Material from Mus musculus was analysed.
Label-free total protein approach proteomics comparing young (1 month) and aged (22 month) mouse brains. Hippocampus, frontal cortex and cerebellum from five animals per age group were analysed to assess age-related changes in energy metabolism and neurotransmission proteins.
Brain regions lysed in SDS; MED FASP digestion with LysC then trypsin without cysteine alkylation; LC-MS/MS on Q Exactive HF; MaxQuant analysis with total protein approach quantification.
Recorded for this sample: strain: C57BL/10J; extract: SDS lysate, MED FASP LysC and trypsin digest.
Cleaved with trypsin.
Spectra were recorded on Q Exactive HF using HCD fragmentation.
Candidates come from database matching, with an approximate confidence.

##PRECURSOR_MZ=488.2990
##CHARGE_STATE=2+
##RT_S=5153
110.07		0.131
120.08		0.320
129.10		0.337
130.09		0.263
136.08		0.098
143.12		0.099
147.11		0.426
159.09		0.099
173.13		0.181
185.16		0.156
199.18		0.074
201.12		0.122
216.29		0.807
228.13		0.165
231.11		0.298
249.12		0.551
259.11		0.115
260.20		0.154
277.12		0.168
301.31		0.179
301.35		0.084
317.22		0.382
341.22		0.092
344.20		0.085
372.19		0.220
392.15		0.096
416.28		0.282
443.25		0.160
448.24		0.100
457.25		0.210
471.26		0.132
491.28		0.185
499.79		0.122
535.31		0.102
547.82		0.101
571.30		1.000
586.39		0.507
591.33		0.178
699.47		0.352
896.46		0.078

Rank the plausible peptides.
1. EFLVAVGLK [firm, 99%]

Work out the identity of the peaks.
249.12 a2 | 586.39 y6 | 147.11 y1 | 317.22 y3 | 699.47 y7 | 129.10 y1-18 | 120.08 immonium F | 416.28 y4 | 130.09 y1-17 | 372.19 b3-18 | 277.12 b2 | 228.13 internal-AVG | 260.20 y2 | 471.26 b4-18 | 259.11 b2-18 | 341.22 internal-AVGL